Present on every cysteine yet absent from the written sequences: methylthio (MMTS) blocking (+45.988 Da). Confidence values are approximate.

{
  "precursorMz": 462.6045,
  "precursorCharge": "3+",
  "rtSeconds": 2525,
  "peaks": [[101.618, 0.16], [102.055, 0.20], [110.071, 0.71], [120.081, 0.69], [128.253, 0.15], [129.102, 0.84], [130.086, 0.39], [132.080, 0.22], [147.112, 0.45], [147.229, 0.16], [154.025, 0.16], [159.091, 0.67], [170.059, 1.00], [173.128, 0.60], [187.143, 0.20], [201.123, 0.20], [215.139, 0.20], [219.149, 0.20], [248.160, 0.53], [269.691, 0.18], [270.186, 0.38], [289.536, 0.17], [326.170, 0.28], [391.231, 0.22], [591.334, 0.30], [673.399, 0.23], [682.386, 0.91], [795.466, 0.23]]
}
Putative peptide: SLRPLDIETITK [highly likely, 90%]
PTMs: none; Intensity explained: 46%; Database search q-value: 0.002; Source protein: Pyruvate dehydrogenase E1 component subunit beta (LOC103520085, A0A1S3DLF5); Location: 97-108; Taxon: Diaphorina citri; Neutral mass: 1384.792 Da
Peak assignments: 102.06 -> imm E, 129.10 -> y1-H2O, 130.09 -> y1-NH3, 147.11 -> y1, 173.13 -> a2, 201.12 -> b2, 248.16 -> y2, 326.17 -> internal-PLD, 591.33 -> y5, 682.39 -> b6, 795.47 -> b7

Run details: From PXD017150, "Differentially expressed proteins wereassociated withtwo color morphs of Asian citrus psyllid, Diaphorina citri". The sample was taken from Diaphorina citri. Enzyme used for proteolysis: trypsin. Mass spectrometer: Q Exactive.